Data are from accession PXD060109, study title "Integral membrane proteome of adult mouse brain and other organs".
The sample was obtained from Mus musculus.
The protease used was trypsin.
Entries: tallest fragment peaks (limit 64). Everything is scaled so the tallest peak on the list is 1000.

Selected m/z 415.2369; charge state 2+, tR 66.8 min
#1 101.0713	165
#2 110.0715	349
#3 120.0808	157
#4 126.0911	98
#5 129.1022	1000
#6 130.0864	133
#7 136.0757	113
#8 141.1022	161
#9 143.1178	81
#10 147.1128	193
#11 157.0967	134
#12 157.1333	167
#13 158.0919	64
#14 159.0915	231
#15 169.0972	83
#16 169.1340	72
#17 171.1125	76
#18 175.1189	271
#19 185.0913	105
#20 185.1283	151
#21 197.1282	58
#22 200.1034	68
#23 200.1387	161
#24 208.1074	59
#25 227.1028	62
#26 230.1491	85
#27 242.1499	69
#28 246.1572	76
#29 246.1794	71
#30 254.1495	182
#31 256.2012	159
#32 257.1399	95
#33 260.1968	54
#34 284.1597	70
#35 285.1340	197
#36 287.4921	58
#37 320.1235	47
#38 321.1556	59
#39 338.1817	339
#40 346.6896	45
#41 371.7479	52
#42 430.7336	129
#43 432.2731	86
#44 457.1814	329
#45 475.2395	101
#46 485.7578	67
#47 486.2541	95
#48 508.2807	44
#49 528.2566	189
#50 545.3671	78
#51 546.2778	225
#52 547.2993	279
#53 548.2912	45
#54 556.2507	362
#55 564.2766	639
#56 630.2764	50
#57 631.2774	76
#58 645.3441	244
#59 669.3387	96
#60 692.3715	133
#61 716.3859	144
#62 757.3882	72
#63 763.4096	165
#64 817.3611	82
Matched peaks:
mz,ion
157.13,a2
158.09,y1-NH3
159.09,imm. W
175.12,y1
185.13,b2
256.20,a3
475.24,y3
546.28,y4
645.34,y5
716.39,y6
Hits:
* LAVAWNR: very high, 99%
Molecular formula: C38H60N12O9 | Calculated monoisotopic mass: 828.4606 Da | Error: -1.7 ppm | Explained intensity: 18% | Cleavages seen: 5 of 6
Looks chimeric with: HFGDVLQPAKPEYR [z=4] - b2 285.13, y2 338.18, b4 457.18, b5 556.25, y4 564.28, b6 669.34, y5 692.37, y6 763.41